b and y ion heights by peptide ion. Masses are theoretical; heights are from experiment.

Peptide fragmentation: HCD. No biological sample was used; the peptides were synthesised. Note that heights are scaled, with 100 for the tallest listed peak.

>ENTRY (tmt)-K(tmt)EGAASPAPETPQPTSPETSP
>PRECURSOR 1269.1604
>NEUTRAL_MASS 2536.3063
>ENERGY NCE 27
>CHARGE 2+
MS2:
530.25 ... 58 = y5
587.43 ... 10 = b1
617.28 ... 18 = y6
815.38 ... 90 = y8
861.97 ... 34 = b13++
915.57 ... 25 = b5
961.03 ... 21 = b15++
1002.60 ... 41 = b6
1004.54 ... 66 = b16++
1040.49 ... 54 = y10
1117.59 ... 33 = b18++
1141.54 ... 25 = y11
1168.11 ... 52 = b19++
1170.69 ... 79 = b8
1211.63 ... 100 = b20++
1367.63 ... 29 = y13
1396.78 ... 21 = b10
1497.83 ... 51 = b11
1535.72 ... 15 = y15
1722.94 ... 21 = b13

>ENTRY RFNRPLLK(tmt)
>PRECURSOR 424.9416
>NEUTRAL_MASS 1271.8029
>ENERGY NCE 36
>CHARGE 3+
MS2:
287.66 ... 16 = b4++
304.18 ... 27 = b2
336.19 ... 3 = b5++
376.28 ... 100 = y1
392.73 ... 3 = b6++
418.22 ... 18 = b3
485.32 ... 9 = y6++
489.36 ... 57 = y2
558.86 ... 52 = y7++
574.32 ... 3 = b4
602.44 ... 15 = y3
699.50 ... 29 = y4

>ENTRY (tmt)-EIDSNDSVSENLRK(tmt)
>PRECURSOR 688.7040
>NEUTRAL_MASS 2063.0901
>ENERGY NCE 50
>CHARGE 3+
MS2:
266.69 ... 2 = y2++
323.23 ... 2 = y3++
359.21 ... 100 = b1
376.28 ... 59 = y1
380.26 ... 6 = y4++
472.30 ... 33 = b2
532.38 ... 3 = y2
537.83 ... 1 = y7++
581.34 ... 6 = y8++
587.32 ... 95 = b3
645.46 ... 2 = y3
674.36 ... 26 = b4
759.50 ... 4 = y4
788.40 ... 16 = b5
888.55 ... 2 = y5
903.43 ... 43 = b6
975.58 ... 6 = y6
990.46 ... 12 = b7
1074.65 ... 2 = y7
1161.68 ... 6 = y8
1276.71 ... 2 = y9

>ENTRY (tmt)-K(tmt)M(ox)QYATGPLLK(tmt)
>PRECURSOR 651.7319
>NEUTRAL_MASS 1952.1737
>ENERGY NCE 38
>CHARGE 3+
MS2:
294.22 ... 8 = b1++
350.25 ... 16 = y4++
367.74 ... 6 = b2++
376.28 ... 100 = y1
378.76 ... 3 = y5++
431.76 ... 20 = b3++
489.36 ... 82 = y2
513.30 ... 32 = b4++
548.81 ... 33 = b5++
587.43 ... 11 = b1
599.34 ... 21 = b6++
602.44 ... 16 = y3
627.85 ... 30 = b7++
676.38 ... 4 = b8++
699.50 ... 62 = y4
732.92 ... 15 = b9++
756.52 ... 80 = y5
789.46 ... 3 = b10++
857.57 ... 57 = y6
862.52 ... 5 = b3
928.60 ... 26 = y7
1091.67 ... 9 = y8
1096.62 ... 4 = b5
1197.67 ... 2 = b6
1219.72 ... 4 = y9
1577.91 ... 4 = b10

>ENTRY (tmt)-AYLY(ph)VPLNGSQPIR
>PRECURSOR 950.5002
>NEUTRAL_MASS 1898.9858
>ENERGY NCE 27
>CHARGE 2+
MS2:
175.12 ... 36 = y1
301.21 ... 100 = b1
385.26 ... 52 = y3
464.27 ... 72 = b2
513.31 ... 12 = y4
577.35 ... 37 = b3
600.35 ... 6 = y5
657.37 ... 25 = y6
771.41 ... 25 = y7
820.38 ... 35 = b4
919.45 ... 91 = b5
981.55 ... 77 = y9
1080.62 ... 14 = y10
1129.59 ... 10 = b7
1243.63 ... 9 = b8
1323.65 ... 12 = y11
1436.73 ... 14 = y12
1515.74 ... 8 = b11
1599.79 ... 15 = y13
1725.88 ... 4 = b13

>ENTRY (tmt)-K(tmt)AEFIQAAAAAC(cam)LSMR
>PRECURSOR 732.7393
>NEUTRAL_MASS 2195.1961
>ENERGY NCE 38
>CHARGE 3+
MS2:
175.12 ... 31 = y1
294.22 ... 5 = b1++
306.16 ... 5 = y2
329.74 ... 7 = b2++
393.19 ... 7 = y3
394.26 ... 100 = b3++
467.79 ... 84 = b4++
506.28 ... 6 = y4
524.33 ... 56 = b5++
587.43 ... 5 = b1
588.36 ... 95 = b6++
623.88 ... 50 = b7++
659.40 ... 29 = b8++
666.31 ... 10 = y5
694.92 ... 21 = b9++
730.44 ... 14 = b10++
737.34 ... 22 = y6
765.96 ... 5 = b11++
787.51 ... 15 = b3
808.38 ... 21 = y7
879.42 ... 23 = y8
934.58 ... 13 = b4
950.45 ... 30 = y9
1011.55 ... 4 = b15++
1047.66 ... 6 = b5
1149.55 ... 16 = y11
1175.72 ... 3 = b6
1262.63 ... 4 = y12
1409.70 ... 3 = y13

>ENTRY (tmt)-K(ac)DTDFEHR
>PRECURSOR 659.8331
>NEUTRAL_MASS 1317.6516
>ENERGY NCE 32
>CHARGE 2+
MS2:
175.12 ... 83 = y1
312.18 ... 100 = y2
400.28 ... 23 = b1
441.22 ... 3 = y3
515.30 ... 37 = b2
572.78 ... 7 = b7++
588.29 ... 79 = y4
616.35 ... 9 = b3
731.38 ... 81 = b4
804.36 ... 23 = y6
878.45 ... 11 = b5
919.39 ... 9 = y7
1007.49 ... 48 = b6
1144.55 ... 15 = b7

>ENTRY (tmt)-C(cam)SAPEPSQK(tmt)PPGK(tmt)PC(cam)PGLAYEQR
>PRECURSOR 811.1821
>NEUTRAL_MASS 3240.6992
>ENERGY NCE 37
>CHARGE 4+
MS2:
175.12 ... 37 = y1
303.18 ... 61 = y2
390.20 ... 23 = b1
432.22 ... 5 = y3
477.23 ... 27 = b2
548.27 ... 64 = b3
567.97 ... 3 = y13+++
595.28 ... 5 = y4
595.78 ... 3 = y10++
600.32 ... 5 = y14+++
645.32 ... 9 = b4
666.32 ... 11 = y5
684.72 ... 35 = b13+++
719.41 ... 8 = y15+++
722.39 ... 88 = b9++
770.42 ... 12 = b15+++
770.91 ... 5 = b10++
774.37 ... 71 = b5
779.40 ... 11 = y6
802.92 ... 15 = y12++
821.77 ... 11 = b17+++
823.45 ... 61 = y18+++
836.43 ... 9 = y7
851.45 ... 27 = y13++
859.47 ... 11 = b18+++
866.47 ... 4 = y19+++
883.15 ... 16 = b19+++
898.82 ... 14 = y20+++
899.98 ... 100 = y14++
922.50 ... 5 = y21+++
933.48 ... 36 = y8
937.50 ... 10 = b20+++
951.51 ... 4 = y22+++
958.45 ... 5 = b7
980.52 ... 19 = b21+++
1023.20 ... 12 = b22+++
1026.58 ... 7 = b13++
1078.61 ... 9 = y15++
1086.51 ... 11 = b8
1093.51 ... 10 = y9
1190.56 ... 60 = y10
1234.68 ... 13 = y18++
1443.77 ... 8 = b9
1798.95 ... 8 = y14